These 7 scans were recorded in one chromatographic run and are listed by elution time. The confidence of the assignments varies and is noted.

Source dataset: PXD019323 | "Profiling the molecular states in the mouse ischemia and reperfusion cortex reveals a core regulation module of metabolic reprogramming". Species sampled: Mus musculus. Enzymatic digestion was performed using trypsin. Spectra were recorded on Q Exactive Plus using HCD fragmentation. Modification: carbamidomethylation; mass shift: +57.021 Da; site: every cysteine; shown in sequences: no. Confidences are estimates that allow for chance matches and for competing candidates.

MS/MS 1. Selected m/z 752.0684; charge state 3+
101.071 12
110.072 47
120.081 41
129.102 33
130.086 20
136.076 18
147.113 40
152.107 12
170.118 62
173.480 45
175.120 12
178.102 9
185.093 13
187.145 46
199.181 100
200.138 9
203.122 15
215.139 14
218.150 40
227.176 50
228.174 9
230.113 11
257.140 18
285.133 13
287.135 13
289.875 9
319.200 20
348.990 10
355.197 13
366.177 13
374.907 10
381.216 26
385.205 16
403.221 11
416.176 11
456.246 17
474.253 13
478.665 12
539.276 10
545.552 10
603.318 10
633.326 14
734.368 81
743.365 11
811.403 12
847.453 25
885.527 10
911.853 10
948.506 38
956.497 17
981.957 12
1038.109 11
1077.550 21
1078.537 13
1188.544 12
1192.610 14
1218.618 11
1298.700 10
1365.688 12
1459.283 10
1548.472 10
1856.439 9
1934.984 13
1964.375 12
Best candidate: IIASK[hydroxyisobutyryl]TFTTQETITNAETAK
Confidence: 40%
Explained peaks: 101.07 is Q immonium; 120.08 is F immonium; 129.10 is y1-H2O; 130.09 is y1-NH3; 147.11 is y1; 199.18 is a2; 200.14 is y2-H2O; 218.15 is y2; 227.18 is b2; 287.14 is internal-TNA; 319.20 is y3; 403.22 is internal-SK[hydroxyisobutyryl]T; 416.18 is internal-TNAE; 474.25 is internal-ASK[hydroxyisobutyryl]T; 539.28 is y10²⁺; 633.33 is y6; 734.37 is y7; 847.45 is y8; 948.51 is y9; 1077.55 is y10

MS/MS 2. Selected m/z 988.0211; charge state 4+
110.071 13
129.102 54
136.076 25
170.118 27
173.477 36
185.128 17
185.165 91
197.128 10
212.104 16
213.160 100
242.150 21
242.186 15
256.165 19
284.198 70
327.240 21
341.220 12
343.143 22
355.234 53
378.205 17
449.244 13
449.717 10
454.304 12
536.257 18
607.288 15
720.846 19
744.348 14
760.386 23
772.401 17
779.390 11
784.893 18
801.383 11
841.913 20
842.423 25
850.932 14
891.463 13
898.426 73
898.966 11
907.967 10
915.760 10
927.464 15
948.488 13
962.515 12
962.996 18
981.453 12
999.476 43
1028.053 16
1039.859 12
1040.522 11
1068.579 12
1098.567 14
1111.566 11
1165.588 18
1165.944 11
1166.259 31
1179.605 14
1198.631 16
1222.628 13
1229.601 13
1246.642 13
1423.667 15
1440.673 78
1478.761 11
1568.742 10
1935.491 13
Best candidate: VLAAVYK[hydroxyisobutyryl]ALSDHHVYLEGTLLKPNMVTPGHACTQK at M+1
Confidence: 40%
Explained peaks: 110.07 is H immonium; 129.10 is y1-H2O; 136.08 is Y immonium; 185.13 is internal-LA; 185.17 is a2; 212.10 is internal-PN; 213.16 is b2; 242.15 is internal-AAV; 242.19 is internal-LK; 256.17 is internal-LAA; 284.20 is b3; 327.24 is a4; 343.14 is internal-PNM; 355.23 is b4; 378.21 is internal-YK[hydroxyisobutyryl]; 449.24 is internal-YK[hydroxyisobutyryl]A; 449.72 is y8²⁺; 454.30 is b5; 536.26 is y4; 607.29 is y5; 720.85 is y13²⁺; 744.35 is y6; 784.89 is y14²⁺; 801.38 is y7; 898.43 is y8; 948.49 is y17²⁺; 981.45 is y9-H2O; 999.48 is y9; 1039.86 is y28³⁺; 1068.58 is b19-H2O²⁺; 1165.59 is y30³⁺; 1179.61 is y21²⁺; 1198.63 is y31³⁺; 1229.60 is y11; 1423.67 is y13-NH3; 1440.67 is y13; 1568.74 is y14

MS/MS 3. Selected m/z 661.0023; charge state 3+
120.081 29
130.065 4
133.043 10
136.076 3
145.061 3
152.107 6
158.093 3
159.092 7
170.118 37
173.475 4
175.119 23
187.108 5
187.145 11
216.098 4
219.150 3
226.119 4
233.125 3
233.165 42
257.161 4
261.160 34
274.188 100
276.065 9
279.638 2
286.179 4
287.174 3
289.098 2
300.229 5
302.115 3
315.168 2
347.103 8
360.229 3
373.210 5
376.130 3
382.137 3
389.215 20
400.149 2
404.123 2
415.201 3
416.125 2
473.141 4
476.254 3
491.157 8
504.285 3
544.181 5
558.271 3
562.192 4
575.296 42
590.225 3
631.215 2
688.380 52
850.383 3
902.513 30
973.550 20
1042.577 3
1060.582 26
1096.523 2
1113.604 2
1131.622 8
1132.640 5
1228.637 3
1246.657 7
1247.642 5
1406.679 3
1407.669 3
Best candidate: LFVSGACDASAK[hydroxyisobutyryl]LWDVR
Confidence: 90%
Explained peaks: 120.08 is F immonium; 133.04 is C(cam) immonium; 145.06 is internal-SG; 158.09 is y1-NH3; 159.09 is W immonium; 175.12 is y1; 187.11 is internal-VS; 216.10 is internal-SGA; 233.17 is a2; 257.16 is y2-NH3; 261.16 is b2; 274.19 is y2; 276.07 is internal-CD; 279.64 is y4-NH3²⁺; 286.18 is internal-AK[hydroxyisobutyryl]; 289.10 is internal-GAC; 302.12 is internal-WD; 315.17 is internal-VSGA; 347.10 is internal-ACD; 360.23 is b3; 373.21 is internal-SAK[hydroxyisobutyryl]; 376.13 is internal-SGAC; 389.22 is y3; 404.12 is internal-GACD; 415.20 is internal-LWD; 504.29 is b5; 558.27 is y4-NH3; 575.30 is y4; 688.38 is y5; 850.38 is b8; 902.51 is y6; 973.55 is y7; 1042.58 is y8-H2O; 1060.58 is y8; 1113.60 is y9-H2O; 1131.62 is y9; 1228.64 is y10-H2O; 1246.66 is y10

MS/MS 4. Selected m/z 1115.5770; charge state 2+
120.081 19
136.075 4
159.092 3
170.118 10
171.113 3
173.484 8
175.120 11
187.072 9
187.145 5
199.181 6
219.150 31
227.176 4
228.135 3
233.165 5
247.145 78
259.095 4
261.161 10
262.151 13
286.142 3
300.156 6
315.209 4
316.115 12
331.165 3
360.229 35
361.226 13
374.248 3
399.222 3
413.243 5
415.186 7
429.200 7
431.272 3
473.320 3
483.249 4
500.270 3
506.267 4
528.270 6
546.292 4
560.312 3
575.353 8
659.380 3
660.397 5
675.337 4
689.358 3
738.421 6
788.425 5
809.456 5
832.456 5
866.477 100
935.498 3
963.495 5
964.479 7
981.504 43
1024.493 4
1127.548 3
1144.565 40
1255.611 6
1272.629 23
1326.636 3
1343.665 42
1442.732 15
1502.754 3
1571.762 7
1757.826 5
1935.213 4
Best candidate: VFLLGEEVAQYDGAYK[hydroxyisobutyryl]VSR
Confidence: 90%
Explained peaks: 120.08 is F immonium; 136.08 is Y immonium; 171.11 is internal-LG; 175.12 is y1; 187.07 is internal-GE; 199.18 is internal-LL-CO; 219.15 is a2; 227.18 is internal-LL; 233.17 is internal-FL-CO; 247.15 is b2; 259.10 is internal-EE; 261.16 is internal-FL; 262.15 is y2; 300.16 is internal-LGE; 316.12 is internal-GEE; 360.23 is b3; 374.25 is internal-FLL; 413.24 is internal-LLGE; 415.19 is internal-GEEV; 429.20 is internal-LGEE; 473.32 is b4; 506.27 is internal-GAYK[hydroxyisobutyryl]; 575.35 is y4; 659.38 is b6; 738.42 is y5; 788.43 is b7; 809.46 is y6; 866.48 is y7; 963.50 is y8-H2O; 964.48 is y8-NH3; 981.50 is y8; 1127.55 is y9-NH3; 1144.57 is y9; 1255.61 is y10-NH3; 1272.63 is y10; 1326.64 is y11-NH3; 1343.67 is y11; 1442.73 is y12; 1571.76 is y13; 1757.83 is y15

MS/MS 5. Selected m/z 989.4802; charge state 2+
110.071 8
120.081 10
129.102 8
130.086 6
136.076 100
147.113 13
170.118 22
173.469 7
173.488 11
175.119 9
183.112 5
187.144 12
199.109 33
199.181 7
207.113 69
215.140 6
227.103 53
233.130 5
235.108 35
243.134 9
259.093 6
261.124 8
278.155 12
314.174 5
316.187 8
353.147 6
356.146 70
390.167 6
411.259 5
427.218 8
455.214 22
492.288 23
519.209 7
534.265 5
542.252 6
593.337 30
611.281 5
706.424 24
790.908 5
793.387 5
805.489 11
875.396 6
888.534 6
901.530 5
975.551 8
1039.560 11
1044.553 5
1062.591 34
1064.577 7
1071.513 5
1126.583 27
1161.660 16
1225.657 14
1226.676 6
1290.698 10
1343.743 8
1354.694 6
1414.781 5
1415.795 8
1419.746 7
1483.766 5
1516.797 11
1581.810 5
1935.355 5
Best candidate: SFYPEEVSSM[Oxidation]VLTK[hydroxyisobutyryl]MK
Confidence: 90%
Explained peaks: 120.08 is F immonium; 129.10 is y1-H2O; 130.09 is y1-NH3; 136.08 is Y immonium; 147.11 is y1; 187.14 is internal-LT-CO; 199.11 is internal-PE-CO; 207.11 is a2; 215.14 is internal-LT; 227.10 is internal-PE; 235.11 is b2; 259.09 is internal-EE; 261.12 is y2-NH3; 278.16 is y2; 316.19 is internal-TK[hydroxyisobutyryl]; 356.15 is internal-PEE; 390.17 is internal-YPE; 455.21 is internal-PEEV; 492.29 is y3; 519.21 is internal-YPEE; 542.25 is internal-PEEVS; 593.34 is y4; 706.42 is y5; 790.91 is y13²⁺; 805.49 is y6; 1039.56 is y8; 1062.59 is y9-CH4SO; 1126.58 is y9; 1161.66 is y10-CH4SO; 1225.66 is y10; 1290.70 is y11-CH4SO; 1354.69 is y11; 1419.75 is y12-CH4SO; 1483.77 is y12; 1516.80 is y13-CH4SO

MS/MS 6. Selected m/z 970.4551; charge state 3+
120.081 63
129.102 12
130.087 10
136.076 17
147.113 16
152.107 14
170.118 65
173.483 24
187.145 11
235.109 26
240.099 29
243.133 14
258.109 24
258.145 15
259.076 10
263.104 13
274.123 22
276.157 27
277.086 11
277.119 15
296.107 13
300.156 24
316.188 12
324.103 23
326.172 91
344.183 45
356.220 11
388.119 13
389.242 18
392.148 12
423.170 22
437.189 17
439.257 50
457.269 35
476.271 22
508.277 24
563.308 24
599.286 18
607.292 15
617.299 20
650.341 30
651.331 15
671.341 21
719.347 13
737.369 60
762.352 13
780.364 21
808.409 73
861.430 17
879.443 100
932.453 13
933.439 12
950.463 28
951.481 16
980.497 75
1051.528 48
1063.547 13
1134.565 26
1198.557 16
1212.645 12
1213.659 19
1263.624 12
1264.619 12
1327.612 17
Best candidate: EK[hydroxyisobutyryl]LCYVALDFEQEM[Oxidation]ATAASSSSLEK
Confidence: 90%
Explained peaks: 120.08 is F immonium; 129.10 is y1-H2O; 130.09 is y1-NH3; 136.08 is Y immonium; 147.11 is y1; 235.11 is internal-DF-CO; 240.10 is internal-EQ-H2O; 243.13 is internal-LE; 258.11 is internal-EQ; 258.15 is y2-H2O; 259.08 is internal-EM[Oxidation]-H2O; 263.10 is internal-DF; 274.12 is internal-LC; 276.16 is y2; 277.09 is internal-EM[Oxidation]; 277.12 is internal-FE; 296.11 is internal-CY-CO; 300.16 is internal-ALD; 316.19 is a2; 324.10 is internal-CY; 326.17 is b2-H2O; 344.18 is b2; 389.24 is y3; 392.15 is internal-DFE; 423.17 is internal-CYV; 437.19 is internal-LCY; 439.26 is b3-H2O; 457.27 is b3; 476.27 is y4; 563.31 is y5; 599.29 is b4-H2O; 617.30 is b4; 650.34 is y6; 737.37 is y7; 762.35 is b5-H2O; 780.36 is b5; 808.41 is y8; 861.43 is b6-H2O; 879.44 is b6; 932.45 is b7-H2O; 933.44 is b7-NH3; 950.46 is b7; 980.50 is y10; 1051.53 is y11; 1063.55 is b8; 1134.57 is y12-CH4SO; 1198.56 is y12; 1327.61 is y13

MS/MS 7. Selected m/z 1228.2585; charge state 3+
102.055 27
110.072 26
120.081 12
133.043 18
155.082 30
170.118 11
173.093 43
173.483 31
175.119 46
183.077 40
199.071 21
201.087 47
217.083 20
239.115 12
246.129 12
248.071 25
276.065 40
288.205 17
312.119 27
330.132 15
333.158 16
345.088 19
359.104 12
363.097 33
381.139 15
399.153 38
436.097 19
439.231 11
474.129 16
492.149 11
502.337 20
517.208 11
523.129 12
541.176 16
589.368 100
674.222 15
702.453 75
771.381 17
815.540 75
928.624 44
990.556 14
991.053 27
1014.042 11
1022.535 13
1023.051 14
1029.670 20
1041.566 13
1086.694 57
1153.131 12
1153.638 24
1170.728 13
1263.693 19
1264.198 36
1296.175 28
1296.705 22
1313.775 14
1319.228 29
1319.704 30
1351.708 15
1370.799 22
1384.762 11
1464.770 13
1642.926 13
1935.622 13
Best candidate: EAESCDCLQGFQLTHSLGGGTGSGM[Oxidation]GTLLISK[hydroxyisobutyryl]IR
Confidence: 40%
Explained peaks: 102.06 is a1; 110.07 is H immonium; 120.08 is F immonium; 133.04 is C(cam) immonium; 173.09 is a2; 175.12 is y1; 183.08 is b2-H2O; 199.07 is internal-ES-H2O; 201.09 is b2; 217.08 is internal-ES; 239.12 is internal-TH; 248.07 is internal-SC; 276.07 is internal-CD; 288.21 is y2; 312.12 is b3-H2O; 330.13 is b3; 333.16 is internal-QGF; 345.09 is internal-SCD-H2O; 363.10 is internal-SCD; 399.15 is b4-H2O; 436.10 is internal-CDC; 439.23 is internal-LTHS; 502.34 is y3; 517.21 is internal-DCLQ; 523.13 is internal-SCDC; 589.37 is y4; 702.45 is y5; 815.54 is y6; 928.62 is y7; 1014.04 is y20-NH3²⁺; 1029.67 is y8; 1086.69 is y9; 1370.80 is y13-CH4SO; 1642.93 is y17-CH4SO